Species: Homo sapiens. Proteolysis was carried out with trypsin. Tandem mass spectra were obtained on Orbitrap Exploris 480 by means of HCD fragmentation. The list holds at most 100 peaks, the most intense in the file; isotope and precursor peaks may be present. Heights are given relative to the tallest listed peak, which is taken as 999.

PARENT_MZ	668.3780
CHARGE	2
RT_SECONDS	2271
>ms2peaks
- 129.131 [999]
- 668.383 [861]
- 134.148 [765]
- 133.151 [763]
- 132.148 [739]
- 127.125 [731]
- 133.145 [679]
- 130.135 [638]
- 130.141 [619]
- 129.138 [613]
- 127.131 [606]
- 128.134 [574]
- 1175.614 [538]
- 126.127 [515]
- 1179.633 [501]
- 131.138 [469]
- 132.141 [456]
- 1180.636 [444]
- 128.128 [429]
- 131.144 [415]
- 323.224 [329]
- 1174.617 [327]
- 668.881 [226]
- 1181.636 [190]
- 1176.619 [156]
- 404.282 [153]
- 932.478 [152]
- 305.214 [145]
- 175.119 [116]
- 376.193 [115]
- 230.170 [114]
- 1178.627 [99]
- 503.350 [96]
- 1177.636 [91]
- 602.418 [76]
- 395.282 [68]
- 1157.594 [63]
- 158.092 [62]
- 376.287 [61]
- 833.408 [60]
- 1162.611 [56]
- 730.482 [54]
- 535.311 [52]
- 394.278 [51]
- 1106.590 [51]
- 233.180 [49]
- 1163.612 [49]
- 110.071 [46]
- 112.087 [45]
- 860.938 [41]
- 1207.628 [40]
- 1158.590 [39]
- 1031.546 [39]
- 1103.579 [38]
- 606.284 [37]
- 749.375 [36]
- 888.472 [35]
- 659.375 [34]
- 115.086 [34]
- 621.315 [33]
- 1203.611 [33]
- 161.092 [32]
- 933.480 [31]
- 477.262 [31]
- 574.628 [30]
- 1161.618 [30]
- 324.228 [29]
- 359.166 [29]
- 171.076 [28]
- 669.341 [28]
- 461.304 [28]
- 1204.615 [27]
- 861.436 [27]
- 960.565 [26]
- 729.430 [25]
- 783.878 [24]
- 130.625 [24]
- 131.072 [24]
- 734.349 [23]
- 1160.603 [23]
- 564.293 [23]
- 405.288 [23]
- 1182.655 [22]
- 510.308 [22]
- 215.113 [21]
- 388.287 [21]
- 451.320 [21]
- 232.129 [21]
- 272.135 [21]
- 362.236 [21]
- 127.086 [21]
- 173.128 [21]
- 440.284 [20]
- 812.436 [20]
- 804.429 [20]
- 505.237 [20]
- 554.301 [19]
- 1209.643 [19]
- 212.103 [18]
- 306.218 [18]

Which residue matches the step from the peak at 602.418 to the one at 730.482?
The spacing comes out at 128.064. That corresponds to glutamine (Q), residue mass 128.059.

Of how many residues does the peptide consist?
10 residues long.

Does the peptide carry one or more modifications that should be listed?
Yes, the peptide bears a TMTpro tag on the N-terminus.

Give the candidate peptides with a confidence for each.
(tmtpro)-VVVQTESGGR
Est. probability: 0.99
Not ruled out: none found

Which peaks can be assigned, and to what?
112.087 → imm(R-NH3)
126.127 → tag reporter
127.125 → tag reporter
127.131 → tag reporter
128.128 → tag reporter
128.134 → tag reporter
129.131 → tag reporter
129.138 → tag reporter
130.135 → tag reporter
130.141 → tag reporter
131.138 → tag reporter
131.144 → tag reporter
132.141 → tag reporter
132.148 → tag reporter
133.145 → tag reporter
133.151 → tag reporter
134.148 → tag reporter
158.092 → y1-NH3
175.119 → y1
215.113 → y2-NH3
272.135 → y3-NH3
305.214 → tag ion
306.218 → tag ion 13C
359.166 → y4-NH3
376.193 → y4
376.287 → a1
404.282 → b1
405.288 → b1 13C
503.350 → b2
505.237 → y5
602.418 → b3
606.284 → y6
659.375 → p-H2O++
668.383 → p++
668.881 → p++ 13C
730.482 → b4
734.349 → y7
833.408 → y8
932.478 → y9
933.480 → y9 13C
960.565 → b6

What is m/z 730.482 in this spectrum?
The ion b4 gives the peak at m/z 730.482; it corresponds to the first 4 residues (VVVQ), charge 1+.

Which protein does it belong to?
Pregnancy zone protein (PZP, P20742), residues 204 to 213.